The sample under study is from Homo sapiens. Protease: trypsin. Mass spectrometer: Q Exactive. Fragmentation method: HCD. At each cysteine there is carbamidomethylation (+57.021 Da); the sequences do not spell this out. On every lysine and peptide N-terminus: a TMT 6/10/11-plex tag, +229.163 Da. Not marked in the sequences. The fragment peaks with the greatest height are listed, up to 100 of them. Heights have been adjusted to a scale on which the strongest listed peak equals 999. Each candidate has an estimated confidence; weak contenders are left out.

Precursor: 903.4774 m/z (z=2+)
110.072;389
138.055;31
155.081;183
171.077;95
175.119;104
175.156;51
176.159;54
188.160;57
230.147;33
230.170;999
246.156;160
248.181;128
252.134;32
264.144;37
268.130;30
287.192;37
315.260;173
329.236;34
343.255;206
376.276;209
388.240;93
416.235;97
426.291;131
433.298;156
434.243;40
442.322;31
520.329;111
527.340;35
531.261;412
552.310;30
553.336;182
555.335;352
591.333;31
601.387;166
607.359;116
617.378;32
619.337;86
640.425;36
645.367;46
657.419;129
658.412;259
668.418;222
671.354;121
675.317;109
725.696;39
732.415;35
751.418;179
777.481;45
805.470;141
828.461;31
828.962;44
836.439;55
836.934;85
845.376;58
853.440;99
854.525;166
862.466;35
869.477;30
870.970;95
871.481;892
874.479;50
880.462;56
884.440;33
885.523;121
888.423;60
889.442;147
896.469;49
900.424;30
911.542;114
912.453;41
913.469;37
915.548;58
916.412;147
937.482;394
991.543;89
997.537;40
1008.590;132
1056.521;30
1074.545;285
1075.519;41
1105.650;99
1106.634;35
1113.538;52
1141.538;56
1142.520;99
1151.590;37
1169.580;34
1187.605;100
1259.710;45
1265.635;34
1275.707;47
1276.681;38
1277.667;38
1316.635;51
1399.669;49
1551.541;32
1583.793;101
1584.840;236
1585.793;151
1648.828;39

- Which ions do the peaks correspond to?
    110.072 imm. H
  230.170 cleaved tag
  315.260 a(1)
  343.255 b(1)
  376.276 y(1)
  426.291 b(2)-CH4SO
  433.298 y(2)
  520.329 y(3)
  555.335 b(3)-CH4SO
  591.333 a(3)
  607.359 y(4)
  619.337 b(3)
  668.418 b(4)-CH4SO
  732.415 b(4)
  751.418 y(6)
  869.477 b(5)
  871.481 precursor-CH4SO²⁺
  880.462 y(7)
  937.482 y(8)
  991.543 b(7)-CH4SO
  1056.521 y(9)-H2O
  1074.545 y(9)

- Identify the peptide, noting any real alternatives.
  LM(+15.99)ELHGEGSSSGK (prob. 99%)

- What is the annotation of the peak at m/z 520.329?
  That peak, m/z 520.329, is y(3): the last 3 residues (SGK), charge 1+.

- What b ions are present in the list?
  b1, b3, b4 and b5.

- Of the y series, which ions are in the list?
  y1, y2, y3, y4, y6, y7, y8 and y9.